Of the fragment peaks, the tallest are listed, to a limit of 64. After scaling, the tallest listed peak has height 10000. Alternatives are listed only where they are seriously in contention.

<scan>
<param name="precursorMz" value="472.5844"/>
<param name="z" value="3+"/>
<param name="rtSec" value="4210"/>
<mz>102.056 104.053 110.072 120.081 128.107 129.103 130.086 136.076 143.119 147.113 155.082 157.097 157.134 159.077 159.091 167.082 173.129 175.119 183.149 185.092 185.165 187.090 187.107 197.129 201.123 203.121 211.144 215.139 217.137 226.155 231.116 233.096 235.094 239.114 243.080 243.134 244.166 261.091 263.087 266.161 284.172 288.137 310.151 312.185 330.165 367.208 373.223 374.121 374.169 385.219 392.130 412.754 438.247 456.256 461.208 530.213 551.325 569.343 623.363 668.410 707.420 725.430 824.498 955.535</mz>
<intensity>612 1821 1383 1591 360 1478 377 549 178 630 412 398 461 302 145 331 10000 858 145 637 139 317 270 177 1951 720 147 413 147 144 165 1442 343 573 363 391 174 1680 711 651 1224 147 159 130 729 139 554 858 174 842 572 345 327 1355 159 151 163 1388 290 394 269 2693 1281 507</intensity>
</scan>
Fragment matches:
mz,ion
102.056,immonium E
104.053,immonium M
110.072,immonium H
129.103,y1-H2O
130.086,y1-NH3
147.113,y1
157.097,int. VG
173.129,a2
201.123,b2
203.121,int. MV-CO
215.139,int. LE-CO
231.116,int. MV
233.096,int. EM-CO
235.094,int. MM-CO
239.114,int. TH
243.080,int. EM-H2O
243.134,int. LE
261.091,int. EM
263.087,int. MM
266.161,y2-H2O
284.172,y2
288.137,int. MVG
310.151,int. ATH
330.165,b3
367.208,y3-H2O
374.121,int. EMM-H2O
385.219,y3
392.130,int. EMM
412.754,y8^2
438.247,y4-H2O
456.256,y4
461.208,b4
551.325,y5-H2O
569.343,y5
668.410,y6
707.420,y7-H2O
725.430,y7
824.498,y8
955.535,y9
Putative IDs:
  SLEMMVGVLATHK, confident, 99%
Theoretical neutral mass: 1414.7312 Da | Precursor mass error: +0.1 ppm | Protein's organism: Myxococcus xanthus | Measured neutral mass: 1414.731 Da

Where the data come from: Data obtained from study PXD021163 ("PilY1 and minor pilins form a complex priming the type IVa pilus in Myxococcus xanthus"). Sample source (organism): Myxococcus xanthus DK 1622. Experimental condition: strain: DK1622 derivative. The proteins had been digested by trypsin. Instrument = Q Exactive.